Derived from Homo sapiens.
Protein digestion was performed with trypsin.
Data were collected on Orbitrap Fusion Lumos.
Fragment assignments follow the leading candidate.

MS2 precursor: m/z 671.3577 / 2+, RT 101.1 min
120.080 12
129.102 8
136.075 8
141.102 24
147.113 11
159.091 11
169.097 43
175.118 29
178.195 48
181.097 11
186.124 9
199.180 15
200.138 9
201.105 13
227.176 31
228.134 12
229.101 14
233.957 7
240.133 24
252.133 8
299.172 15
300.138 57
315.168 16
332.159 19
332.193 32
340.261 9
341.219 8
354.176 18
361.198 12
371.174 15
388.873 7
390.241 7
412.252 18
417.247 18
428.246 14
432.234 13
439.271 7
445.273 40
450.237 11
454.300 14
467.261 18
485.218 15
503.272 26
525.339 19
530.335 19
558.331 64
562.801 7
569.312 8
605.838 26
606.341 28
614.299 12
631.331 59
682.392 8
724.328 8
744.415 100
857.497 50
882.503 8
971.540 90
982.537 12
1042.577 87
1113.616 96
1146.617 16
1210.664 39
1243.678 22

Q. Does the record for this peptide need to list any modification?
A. No reportable modification.

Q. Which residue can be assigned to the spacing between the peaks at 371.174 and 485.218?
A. That is a gap of 114.044, so it matches asparagine (N) (residue mass 114.043).

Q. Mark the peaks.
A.
175.118: y1
361.198: y2
432.234: y3
503.272: y4
631.331: y5
744.415: y6
857.497: y7
971.540: y8
1042.577: y9
1113.616: y10
1210.664: y11
605.838: y11^2
229.101: b2
300.138: b3
371.174: b4
485.218: b5
614.299: y5-NH3
201.105: a2
141.102: int(PA-CO)
169.097: int(PA)
199.180: int(LI-CO)
200.138: int(NL-CO)
227.176: int(LI)
228.134: int(NL)
240.133: int(PAA)
299.172: int(ANL)
341.219: int(NLI)
354.176: int(PAAN)
412.252: int(ANLI)
467.261: int(PAANL)
159.091: Imm-W
606.341: y11^2+i

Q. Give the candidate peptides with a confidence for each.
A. MPAANLIQAAWR [0.99]

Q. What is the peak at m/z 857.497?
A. Ion: y7. m/z: 857.497. Corresponds to the last 7 residues (LIQAAWR), charge 1+.